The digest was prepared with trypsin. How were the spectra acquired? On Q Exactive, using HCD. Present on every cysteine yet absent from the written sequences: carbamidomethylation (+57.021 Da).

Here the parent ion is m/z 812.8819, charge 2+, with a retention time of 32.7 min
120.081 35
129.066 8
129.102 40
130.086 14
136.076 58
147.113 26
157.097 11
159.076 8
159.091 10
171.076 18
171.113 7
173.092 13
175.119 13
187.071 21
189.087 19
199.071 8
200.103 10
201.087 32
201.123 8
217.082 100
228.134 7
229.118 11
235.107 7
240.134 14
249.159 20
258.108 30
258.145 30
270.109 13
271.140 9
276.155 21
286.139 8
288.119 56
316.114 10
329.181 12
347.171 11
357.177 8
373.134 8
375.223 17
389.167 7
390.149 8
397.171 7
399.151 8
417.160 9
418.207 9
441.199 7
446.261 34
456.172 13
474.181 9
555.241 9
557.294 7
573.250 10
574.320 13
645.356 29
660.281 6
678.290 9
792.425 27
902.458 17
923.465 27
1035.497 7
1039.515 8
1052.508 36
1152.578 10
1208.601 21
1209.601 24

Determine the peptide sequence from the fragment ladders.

Given a precursor m/z of 812.8819 and a charge of 2+, the neutral mass equals 1623.749 Da.

y ions: C-terminus first, starting mass water plus a proton (19.018):
y1 147.113: +128.095 = K
y2 276.155: +129.042 = E
y3 375.223: +99.068 = V
y4 446.261: +71.038 = A
y5 574.320: +128.059 = Q
y6 645.356: +71.036 = A
y7 792.425: +147.069 = F
y8 923.465: +131.040 = M
y9 1052.508: +129.043 = E
y ion 1208.601: +156.093 = possibly R, or G + V
Gap between the last y ion and the whole peptide (MH+): 416.16 = a gap of unknown composition

b-ion ladder, read starting at the N-terminus, from a single proton (1.007):
b2 217.082: +216.075 = possibly D + T, or E + S
b3 288.119: +71.037 = A
b4 417.160: +129.041 = E
b5 474.181: +57.021 = G
b6 573.250: +99.069 = V

Reading, N- to C-terminus: [216.075]AEGVEMFAQAVEK (unresolved stretches are given as masses).

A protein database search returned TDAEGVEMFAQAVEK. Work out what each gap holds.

216.075 = TD (calculated 216.075)
Peptide mass: 1623.745 Da (calculated).

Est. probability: 0.99
Explained peaks:
147.113	y(1)
276.155	y(2)
375.223	y(3)
446.261	y(4)
574.320	y(5)
645.356	y(6)
792.425	y(7)
923.465	y(8)
1052.508	y(9)
1208.601	y(11)
217.082	b(2)
288.119	b(3)
417.160	b(4)
474.181	b(5)
573.250	b(6)
129.102	y(1)-H2O
130.086	y(1)-NH3
258.145	y(2)-H2O
557.294	y(5)-NH3
199.071	b(2)-H2O
270.109	b(3)-H2O
399.151	b(4)-H2O
456.172	b(5)-H2O
555.241	b(6)-H2O
189.087	a(2)
389.167	a(4)
157.097	int. GV
159.076	int. DA-CO
171.113	int. AV
173.092	int. AE-CO
187.071	int. DA
200.103	int. AQ
201.087	int. AE
201.123	int. VE-CO
229.118	int. VE
258.108	int. AEG
271.140	int. AQA
286.139	int. EGV
316.114	int. DAE
347.171	int. FAQ
357.177	int. AEGV
373.134	int. DAEG
418.207	int. FAQA
120.081	immonium F
1209.601	y(11) M+1